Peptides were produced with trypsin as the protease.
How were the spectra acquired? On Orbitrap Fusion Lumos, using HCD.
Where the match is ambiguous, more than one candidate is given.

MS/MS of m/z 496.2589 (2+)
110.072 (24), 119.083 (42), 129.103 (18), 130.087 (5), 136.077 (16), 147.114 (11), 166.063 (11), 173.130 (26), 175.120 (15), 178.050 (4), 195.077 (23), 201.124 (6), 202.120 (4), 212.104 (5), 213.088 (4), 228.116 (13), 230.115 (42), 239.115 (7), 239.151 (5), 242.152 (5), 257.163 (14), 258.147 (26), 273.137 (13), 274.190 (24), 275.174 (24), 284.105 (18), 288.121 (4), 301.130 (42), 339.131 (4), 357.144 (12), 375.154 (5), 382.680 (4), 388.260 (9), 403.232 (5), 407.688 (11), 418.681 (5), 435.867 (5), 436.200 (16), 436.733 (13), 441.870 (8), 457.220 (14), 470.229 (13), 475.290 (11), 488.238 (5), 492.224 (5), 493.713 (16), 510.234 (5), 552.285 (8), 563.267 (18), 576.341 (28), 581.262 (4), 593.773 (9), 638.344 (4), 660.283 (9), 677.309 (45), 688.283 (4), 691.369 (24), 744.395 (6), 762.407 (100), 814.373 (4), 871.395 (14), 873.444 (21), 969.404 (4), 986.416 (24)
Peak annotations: 147.11 is y1 +K; 275.17 is y2 +Q; 388.26 is y3 +I; 475.29 is y4 +S; 576.34 is y5 +T; 691.37 is y6 +D; 762.41 is y7 +A; 230.12 is b2 +TQ; 129.10 is y1-H2O; 130.09 is y1-NH3; 257.16 is y2-H2O; 258.15 is y2-NH3; 744.40 is y7-H2O; 873.44 is y8-NH3; 436.73 is y8-H2O++; 212.10 is b2-H2O; 213.09 is b2-NH3; 202.12 is a2; 288.12 is int ADT; 375.15 is int ADTS
Top candidate: TQADTSIQK
Confidence: 99%
PTMs: none; Molecular formula: C40H70N12O17; Mass error: +5.1 ppm; Explained intensity: 40%; Cleavages seen: 7 of 8; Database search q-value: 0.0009; Observed mass: 990.503 Da; Residues whose order the peaks leave open: T1-Q2